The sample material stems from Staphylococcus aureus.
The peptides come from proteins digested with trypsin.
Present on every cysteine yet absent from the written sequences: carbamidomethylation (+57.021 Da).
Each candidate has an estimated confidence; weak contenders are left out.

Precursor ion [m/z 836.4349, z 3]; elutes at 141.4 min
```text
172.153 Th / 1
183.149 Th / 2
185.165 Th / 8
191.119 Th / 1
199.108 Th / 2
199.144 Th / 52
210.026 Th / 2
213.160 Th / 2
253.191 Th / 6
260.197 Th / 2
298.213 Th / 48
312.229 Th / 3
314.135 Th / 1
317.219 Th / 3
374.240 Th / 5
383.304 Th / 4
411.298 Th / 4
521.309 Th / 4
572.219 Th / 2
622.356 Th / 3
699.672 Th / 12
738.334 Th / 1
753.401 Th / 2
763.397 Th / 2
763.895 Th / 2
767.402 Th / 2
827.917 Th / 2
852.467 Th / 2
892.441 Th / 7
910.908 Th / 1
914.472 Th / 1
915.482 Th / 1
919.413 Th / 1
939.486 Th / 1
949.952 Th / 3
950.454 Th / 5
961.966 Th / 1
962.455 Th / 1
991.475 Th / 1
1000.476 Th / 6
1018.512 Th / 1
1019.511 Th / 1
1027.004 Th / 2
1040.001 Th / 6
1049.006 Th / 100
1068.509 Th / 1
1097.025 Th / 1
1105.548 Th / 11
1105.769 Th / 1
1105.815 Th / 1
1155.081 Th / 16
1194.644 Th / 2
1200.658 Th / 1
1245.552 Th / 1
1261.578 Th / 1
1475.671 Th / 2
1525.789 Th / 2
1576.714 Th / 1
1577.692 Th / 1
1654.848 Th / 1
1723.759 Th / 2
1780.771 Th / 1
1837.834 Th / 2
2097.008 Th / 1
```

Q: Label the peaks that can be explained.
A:
y19^2+	1049.006
b2	199.144
b3	298.213
y21^2+	1155.081
y20^2+	1105.548
internal VI-CO	185.165
y16^2+	892.441
y18^2+	1000.476
y19-H2O^2+	1040.001
y17^2+ isotope	950.454
y4	374.240
y5	521.309
b4	411.298
a4	383.304
y6	622.356
y17^2+	949.952
y3	317.219
internal VVI	312.229
internal PT	199.108
internal PTDEE	572.219
internal VI	213.160
y14	1525.789
y8	852.467
y14^2+ isotope	763.895
y7	753.401
y15^2+	827.917
y2	260.197
y14^2+	763.397
y18-H2O^2+	991.475
internal PTD	314.135
y20-NH3^2+	1097.025
y19	2097.008

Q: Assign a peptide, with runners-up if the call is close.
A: VVVIPTDEESMIARDVMTFGGLK (prob. 0.99)

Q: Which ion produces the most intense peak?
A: m/z 1049.006 is identified as y19^2+, representing the last 19 residues (PTDEESMIARDVMTFGGLK), charge 2+.

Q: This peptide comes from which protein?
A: Acetate kinase (ackA, Q931P6), residues 378 to 400.

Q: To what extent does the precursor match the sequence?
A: The theoretical value, m/z 836.4343, yields a relative error of +0.7 ppm.